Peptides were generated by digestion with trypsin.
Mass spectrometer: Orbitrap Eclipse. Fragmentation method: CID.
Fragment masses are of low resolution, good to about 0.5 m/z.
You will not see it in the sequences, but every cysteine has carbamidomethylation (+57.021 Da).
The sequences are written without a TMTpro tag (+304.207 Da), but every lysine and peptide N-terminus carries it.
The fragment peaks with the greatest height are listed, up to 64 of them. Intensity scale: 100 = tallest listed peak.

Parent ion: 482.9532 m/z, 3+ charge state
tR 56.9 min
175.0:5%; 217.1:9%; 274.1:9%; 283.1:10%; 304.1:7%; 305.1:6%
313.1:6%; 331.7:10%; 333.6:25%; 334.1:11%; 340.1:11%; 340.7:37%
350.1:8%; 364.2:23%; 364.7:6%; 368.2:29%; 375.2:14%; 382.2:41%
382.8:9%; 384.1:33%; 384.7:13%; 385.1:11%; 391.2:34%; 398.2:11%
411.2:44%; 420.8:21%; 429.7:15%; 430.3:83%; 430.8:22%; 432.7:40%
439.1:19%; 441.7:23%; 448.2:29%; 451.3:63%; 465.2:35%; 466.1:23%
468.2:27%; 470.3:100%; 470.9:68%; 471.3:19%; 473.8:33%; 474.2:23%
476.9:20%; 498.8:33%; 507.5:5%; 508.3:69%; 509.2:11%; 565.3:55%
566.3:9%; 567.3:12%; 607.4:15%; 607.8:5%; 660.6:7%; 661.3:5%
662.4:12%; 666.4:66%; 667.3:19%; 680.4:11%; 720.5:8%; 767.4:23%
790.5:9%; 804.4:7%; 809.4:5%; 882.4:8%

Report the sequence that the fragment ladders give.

Precursor at m/z 482.9532 and 3+, hence neutral mass 1445.838 Da.

Stepping through the y ions from the C-terminus, beginning from water plus a proton (19.018):
y1 451.3: +432.3 = K(+304.21)
y2 508.3: +57.0 = G
y3 565.3: +57.0 = G
y4 680.4: +115.1 = D
Gap from the last y ion to MH+: 766.4 = a gap (residues unknown)

b ladder (N-terminus first), start = proton (1.007):
b2 567.3: +566.3 = maybe D + F, or D + M(+15.99), or M + M, or V + Y, after taking off the terminal +304.21; order not shown
b3 666.4: +99.1 = V
b4 767.4: +101.0 = T
b5 882.4: +115.0 = D
From the last b ion to the whole peptide (MH+ - H2O): 546.4 = maybe K(+304.21) + N; order not shown

These steps get as far as (566.3 Da)VTDGGK, leaving the gaps open.

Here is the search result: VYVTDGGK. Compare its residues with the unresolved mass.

- (+304.21)-VY: calculated 566.339, observed 566.3
The whole peptide comes to 1445.838 Da, against 1445.838 measured.

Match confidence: 0.99
Explained peaks: 451.3 = y1+ +K; 508.3 = y2+ +G; 565.3 = y3+ +G; 283.1 = y3++; 680.4 = y4+ +D; 340.7 = y4++; 391.2 = y5++ +T; 567.3 = b2+ +VY; 666.4 = b3+ +V; 767.4 = b4+ +T; 384.1 = b4++; 882.4 = b5+ +D; 441.7 = b5++; 470.3 = b6++ +G; 498.8 = b7++ +G; 662.4 = y4-H2O+; 375.2 = b4-H2O++; 432.7 = b5-H2O++; 476.9 = precursor-H2O+++; 509.2 = y2+ iso1; 566.3 = y3+ iso1; 667.3 = b3+ iso1